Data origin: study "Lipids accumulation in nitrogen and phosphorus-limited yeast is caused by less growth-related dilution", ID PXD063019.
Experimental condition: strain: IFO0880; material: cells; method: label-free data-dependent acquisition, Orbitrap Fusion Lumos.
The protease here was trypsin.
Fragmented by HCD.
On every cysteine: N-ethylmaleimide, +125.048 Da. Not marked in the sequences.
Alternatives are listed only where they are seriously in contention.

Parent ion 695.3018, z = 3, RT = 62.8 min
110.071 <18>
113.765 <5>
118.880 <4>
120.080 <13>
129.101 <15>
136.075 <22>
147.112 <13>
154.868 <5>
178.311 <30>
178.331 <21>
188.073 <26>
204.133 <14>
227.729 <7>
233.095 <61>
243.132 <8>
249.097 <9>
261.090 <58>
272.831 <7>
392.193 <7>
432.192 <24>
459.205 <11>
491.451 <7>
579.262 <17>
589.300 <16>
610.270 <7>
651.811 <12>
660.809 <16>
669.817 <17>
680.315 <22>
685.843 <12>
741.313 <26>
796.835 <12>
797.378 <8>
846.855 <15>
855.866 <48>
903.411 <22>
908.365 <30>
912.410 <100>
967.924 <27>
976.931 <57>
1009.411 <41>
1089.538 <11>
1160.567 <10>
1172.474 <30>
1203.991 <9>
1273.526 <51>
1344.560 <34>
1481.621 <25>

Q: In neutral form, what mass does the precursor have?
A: That works out to 2082.884 Da: (m/z − 1.00728) × 3.

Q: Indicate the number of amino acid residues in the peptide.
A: Length: 16 residues.

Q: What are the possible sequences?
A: MEITQHATYTCTFCGK
ID confidence: confident

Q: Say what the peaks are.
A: imm. H 110.071; imm. F 120.080; y1-H2O 129.101; imm. Y 136.075; y1 147.112; y2 204.133; a2 233.095; int EI 243.132; b2 261.090; y3 432.192; y4 579.262; y5 680.315; y11 2+ 741.313; y12-NH3 2+ 796.835; y13-H2O 2+ 846.855; y13 2+ 855.866; y14-H2O 2+ 903.411; y6 908.365; y15-H2O 2+ 967.924; y15 2+ 976.931; y7 1009.411; y8 1172.474; y9 1273.526; y10 1344.560; y11 1481.621

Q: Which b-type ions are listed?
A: b2.